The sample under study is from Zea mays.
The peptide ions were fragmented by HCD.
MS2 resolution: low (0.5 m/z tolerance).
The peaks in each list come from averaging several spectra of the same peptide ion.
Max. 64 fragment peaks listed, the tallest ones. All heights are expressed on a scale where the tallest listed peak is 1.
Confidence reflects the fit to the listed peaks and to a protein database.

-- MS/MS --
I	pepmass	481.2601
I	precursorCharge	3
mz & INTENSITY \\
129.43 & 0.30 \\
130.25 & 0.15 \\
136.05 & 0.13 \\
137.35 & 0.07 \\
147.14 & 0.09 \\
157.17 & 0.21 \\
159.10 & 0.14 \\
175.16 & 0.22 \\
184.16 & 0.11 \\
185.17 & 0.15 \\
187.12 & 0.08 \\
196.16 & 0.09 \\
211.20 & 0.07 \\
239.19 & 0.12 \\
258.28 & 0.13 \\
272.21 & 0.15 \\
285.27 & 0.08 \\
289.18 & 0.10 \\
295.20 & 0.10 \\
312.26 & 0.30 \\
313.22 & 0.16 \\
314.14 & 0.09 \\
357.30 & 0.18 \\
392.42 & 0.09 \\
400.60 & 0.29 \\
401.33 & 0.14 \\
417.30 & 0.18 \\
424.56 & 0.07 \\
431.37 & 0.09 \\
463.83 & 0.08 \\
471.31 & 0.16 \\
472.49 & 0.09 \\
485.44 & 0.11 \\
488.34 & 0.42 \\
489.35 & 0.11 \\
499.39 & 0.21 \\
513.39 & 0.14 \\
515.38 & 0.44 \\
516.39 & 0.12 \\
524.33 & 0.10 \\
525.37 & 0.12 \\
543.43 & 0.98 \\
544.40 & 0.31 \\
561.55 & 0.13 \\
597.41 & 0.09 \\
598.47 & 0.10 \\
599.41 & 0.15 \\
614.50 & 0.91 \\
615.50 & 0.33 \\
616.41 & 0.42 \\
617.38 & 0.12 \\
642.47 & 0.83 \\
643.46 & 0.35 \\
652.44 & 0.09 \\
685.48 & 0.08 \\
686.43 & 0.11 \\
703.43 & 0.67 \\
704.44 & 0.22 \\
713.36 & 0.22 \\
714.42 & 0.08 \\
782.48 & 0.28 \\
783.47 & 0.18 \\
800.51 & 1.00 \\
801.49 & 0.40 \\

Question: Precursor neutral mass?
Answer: Multiplying (m/z − 1.00728) by 3 gives a neutral mass of 1440.758 Da.

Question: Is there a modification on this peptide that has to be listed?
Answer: Negative.

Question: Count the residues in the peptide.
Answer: Number of residues: 12.

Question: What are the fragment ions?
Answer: 157.17 = y1-H2O | 159.10 = W immonium | 175.16 = y1 | 239.19 = b2-NH3 | 272.21 = y2-NH3 or b4²⁺ | 289.18 = y2 | 357.30 = b3 | 417.30 = y3 | 471.31 = y4-NH3 | 488.34 = y4 | 489.35 = y4 M+1 | 513.39 = b9²⁺ | 515.38 = a4 | 525.37 = b4-H2O | 543.43 = b4 or y9²⁺ | 599.41 = y5-NH3 | 614.50 = a5 | 616.41 = y5 | 617.38 = y5 M+1 | 642.47 = b5 | 703.43 = y6 | 704.44 = y6 M+1 | 800.51 = y7 | 801.49 = y7 M+1

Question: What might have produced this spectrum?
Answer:
* RVTWVPSQAQNR (high)

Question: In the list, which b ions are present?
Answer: b3, b5 and b9.

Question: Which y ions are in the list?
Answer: y1, y2, y3, y4, y5, y6 and y7.